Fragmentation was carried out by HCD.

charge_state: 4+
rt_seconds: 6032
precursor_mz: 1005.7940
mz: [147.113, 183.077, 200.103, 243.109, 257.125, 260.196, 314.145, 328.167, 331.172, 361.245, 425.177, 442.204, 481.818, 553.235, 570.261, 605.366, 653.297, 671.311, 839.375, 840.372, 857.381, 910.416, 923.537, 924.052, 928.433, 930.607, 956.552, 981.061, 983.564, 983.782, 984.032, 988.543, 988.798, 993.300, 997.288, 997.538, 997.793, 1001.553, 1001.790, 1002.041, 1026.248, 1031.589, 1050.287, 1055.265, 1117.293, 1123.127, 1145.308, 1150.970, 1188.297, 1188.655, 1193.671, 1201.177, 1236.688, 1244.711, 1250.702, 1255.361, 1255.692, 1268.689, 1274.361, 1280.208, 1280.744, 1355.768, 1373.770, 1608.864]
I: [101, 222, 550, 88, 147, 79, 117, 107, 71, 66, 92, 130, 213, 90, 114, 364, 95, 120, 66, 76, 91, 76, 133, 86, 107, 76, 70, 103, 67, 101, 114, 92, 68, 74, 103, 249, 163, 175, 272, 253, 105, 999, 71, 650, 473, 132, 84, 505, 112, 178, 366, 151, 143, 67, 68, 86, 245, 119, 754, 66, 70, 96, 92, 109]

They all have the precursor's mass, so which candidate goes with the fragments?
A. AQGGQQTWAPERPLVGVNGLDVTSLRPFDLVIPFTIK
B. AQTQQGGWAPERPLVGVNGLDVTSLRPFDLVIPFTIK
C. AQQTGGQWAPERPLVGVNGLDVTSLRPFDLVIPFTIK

Answer: A
Number of matched b and y ions: 26 for A, 19 for B and 20 for C.

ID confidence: high, 99%
Assigned peaks: {"147.113": "y1", "260.196": "y2", "361.245": "y3", "605.366": "y5", "930.607": "y8", "923.537": "y16++", "981.061": "y17++", "1123.127": "y20++", "1201.177": "y22++", "1250.702": "y23++", "1355.768": "y25++", "1031.589": "y28+++", "1055.265": "y29+++", "1117.293": "y30+++", "1150.970": "y31+++", "1193.671": "y32+++", "1255.361": "y34+++", "1274.361": "y35+++", "200.103": "b2", "257.125": "b3", "314.145": "b4", "442.204": "b5", "570.261": "b6", "671.311": "b7", "857.381": "b8", "928.433": "b9", "183.077": "b2-NH3", "425.177": "b5-NH3", "553.235": "b6-NH3", "653.297": "b7-H2O", "839.375": "b8-H2O", "840.372": "b8-NH3", "910.416": "b9-H2O", "1001.553": "p-NH3++++", "243.109": "QGG internal", "1255.692": "y34+++ isotope"}